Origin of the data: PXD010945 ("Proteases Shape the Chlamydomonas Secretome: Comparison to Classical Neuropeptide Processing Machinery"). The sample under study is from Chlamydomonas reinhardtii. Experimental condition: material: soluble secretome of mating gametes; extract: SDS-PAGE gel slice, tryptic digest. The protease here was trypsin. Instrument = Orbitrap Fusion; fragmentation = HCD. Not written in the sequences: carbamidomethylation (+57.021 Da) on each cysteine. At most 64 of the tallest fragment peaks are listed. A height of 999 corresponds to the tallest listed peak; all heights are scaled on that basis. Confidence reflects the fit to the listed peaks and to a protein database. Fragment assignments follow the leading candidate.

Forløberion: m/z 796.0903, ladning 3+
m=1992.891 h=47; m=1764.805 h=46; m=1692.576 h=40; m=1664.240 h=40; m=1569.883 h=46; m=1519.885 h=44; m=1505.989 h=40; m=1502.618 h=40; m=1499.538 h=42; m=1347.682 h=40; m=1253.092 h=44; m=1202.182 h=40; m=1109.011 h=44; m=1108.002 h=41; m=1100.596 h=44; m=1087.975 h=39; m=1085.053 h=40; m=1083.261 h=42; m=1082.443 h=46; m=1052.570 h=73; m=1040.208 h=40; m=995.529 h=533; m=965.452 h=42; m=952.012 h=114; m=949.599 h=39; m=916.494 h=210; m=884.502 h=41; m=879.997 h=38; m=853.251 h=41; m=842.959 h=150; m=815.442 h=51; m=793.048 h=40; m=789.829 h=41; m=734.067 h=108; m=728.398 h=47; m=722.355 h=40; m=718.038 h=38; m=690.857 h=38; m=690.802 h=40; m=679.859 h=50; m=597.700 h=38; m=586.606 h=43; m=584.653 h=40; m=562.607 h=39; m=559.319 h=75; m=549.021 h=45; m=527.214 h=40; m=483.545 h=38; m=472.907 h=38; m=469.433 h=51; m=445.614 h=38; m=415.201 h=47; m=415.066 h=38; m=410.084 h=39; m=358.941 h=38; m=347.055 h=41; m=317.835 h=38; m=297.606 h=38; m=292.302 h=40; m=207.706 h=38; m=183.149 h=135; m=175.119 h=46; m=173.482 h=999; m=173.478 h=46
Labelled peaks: y1 (175.119), y5 (559.319), y12(2+) (679.859), y16(2+) (842.959), y17(2+) (916.494), y18(2+) (952.012), y19(2+) (995.529), y21(2+) (1100.596), y21(3+) (734.067)
Assignment: ADPISAFGGIVAFNRPVDAELAR
Probability correct: 0.90
Modified residues: none | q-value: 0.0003 | Protein match: MGS-like domain-containing protein (CHLRE_12g537581v5, A0A2K3D597) | Order not fixed by the main ion series: A1-D2, P3-I4, G8-V11, A12-D18, A19-A22